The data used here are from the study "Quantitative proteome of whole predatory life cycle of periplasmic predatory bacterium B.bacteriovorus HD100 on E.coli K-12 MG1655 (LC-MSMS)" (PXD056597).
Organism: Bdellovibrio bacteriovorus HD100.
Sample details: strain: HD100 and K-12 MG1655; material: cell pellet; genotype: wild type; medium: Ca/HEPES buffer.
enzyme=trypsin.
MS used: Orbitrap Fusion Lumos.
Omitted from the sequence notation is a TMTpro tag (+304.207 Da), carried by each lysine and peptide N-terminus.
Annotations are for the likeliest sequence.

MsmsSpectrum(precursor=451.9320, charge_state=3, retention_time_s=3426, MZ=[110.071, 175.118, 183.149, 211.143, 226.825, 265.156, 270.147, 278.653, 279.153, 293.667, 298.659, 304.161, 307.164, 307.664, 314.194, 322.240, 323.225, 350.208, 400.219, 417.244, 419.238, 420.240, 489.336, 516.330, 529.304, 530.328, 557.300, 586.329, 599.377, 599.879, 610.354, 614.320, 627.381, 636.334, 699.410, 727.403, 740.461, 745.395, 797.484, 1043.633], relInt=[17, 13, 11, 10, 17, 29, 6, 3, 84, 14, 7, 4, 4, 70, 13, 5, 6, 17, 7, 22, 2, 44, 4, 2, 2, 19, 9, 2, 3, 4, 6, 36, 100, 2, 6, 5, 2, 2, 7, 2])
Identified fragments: y1 175.118 | y2 304.161 | y3 417.244 | y4 530.328 | y5 627.381 | y5^2+ 314.194 | y6 740.461 | y7 797.484 | b1 420.240 | b2 557.300 | b2^2+ 279.153 | b3 614.320 | b3^2+ 307.664 | b4 727.403 | y3-NH3 400.219 | y5-NH3 610.354 | b2-H2O^2+ 270.147 | b3-H2O^2+ 298.659 | a2 529.304 | a3 586.329 | a4 699.410 | int(IP-CO) 183.149 | int(IP) 211.143 | imm(H) 110.071
Proposed peptides:
1) DHGIPILER, near certain
Mods: only the fixed ones | Monoisotopic mass: 1352.7737 Da | Share of listed intensity explained: 81% | Backbone bonds with an ion: 8 of 8 | Protein match: Probable chemoreceptor glutamine deamidase CheD (cheB, Q6MQ99) | Protein positions: 117-125 | Precursor neutral mass: 1352.774 Da